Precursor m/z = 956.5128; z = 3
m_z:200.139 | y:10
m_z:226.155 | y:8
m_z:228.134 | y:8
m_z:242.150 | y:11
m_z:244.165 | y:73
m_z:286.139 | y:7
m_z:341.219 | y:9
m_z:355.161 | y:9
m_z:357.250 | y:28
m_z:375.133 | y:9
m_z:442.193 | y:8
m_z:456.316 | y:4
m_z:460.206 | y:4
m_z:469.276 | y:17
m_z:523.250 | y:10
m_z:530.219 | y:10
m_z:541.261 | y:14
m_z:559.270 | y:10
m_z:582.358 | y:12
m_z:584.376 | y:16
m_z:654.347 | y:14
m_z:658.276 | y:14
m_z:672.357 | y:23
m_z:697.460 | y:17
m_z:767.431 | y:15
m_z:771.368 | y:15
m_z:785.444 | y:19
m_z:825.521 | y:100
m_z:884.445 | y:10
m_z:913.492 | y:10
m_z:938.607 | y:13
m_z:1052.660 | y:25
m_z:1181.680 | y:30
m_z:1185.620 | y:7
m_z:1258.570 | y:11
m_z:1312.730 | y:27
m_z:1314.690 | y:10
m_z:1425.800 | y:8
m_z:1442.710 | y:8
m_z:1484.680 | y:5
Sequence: EGVSSVLLGASNAEQLMENIGAIQVLPK 0.99
Molecular formula: C124H211N33O42S; Theoretical neutral mass: 2866.5110 Da; Intensity explained: 83%; Cleavages seen: 18 of 27; Protein: Voltage-gated potassium channel subunit beta-2 (Kcnab2, P62482); Location: 315-342; Stretches of unproven order: E1-V3, G9-A10, S11-A13, E14-Q15, G21-A22, P27-K28
Peak identities: 200.14 [int NI-CO], 226.16 [y2-H2O], 228.13 [int NI], 242.15 [int QL], 244.17 [y2], 286.14 [b3], 341.22 [int IQV], 355.16 [b4-H2O], 357.25 [y3], 375.13 [int MEN], 442.19 [b5-H2O], 456.32 [y4], 460.21 [b5], 541.26 [b6-H2O], 559.27 [b6], 584.38 [y5], 654.35 [b7-H2O], 672.36 [b7], 697.46 [y6], 767.43 [b8-H2O], 785.44 [b8], 825.52 [y8], 913.49 [b10], 938.61 [y9], 1052.66 [y10], 1181.68 [y11], 1185.62 [b13], 1312.73 [y12], 1425.80 [y13], 1442.71 [b15]

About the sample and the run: The material is from Mus musculus. Sample details: material: brain. Enzymatic digestion was performed using trypsin. Spectra from Q Exactive.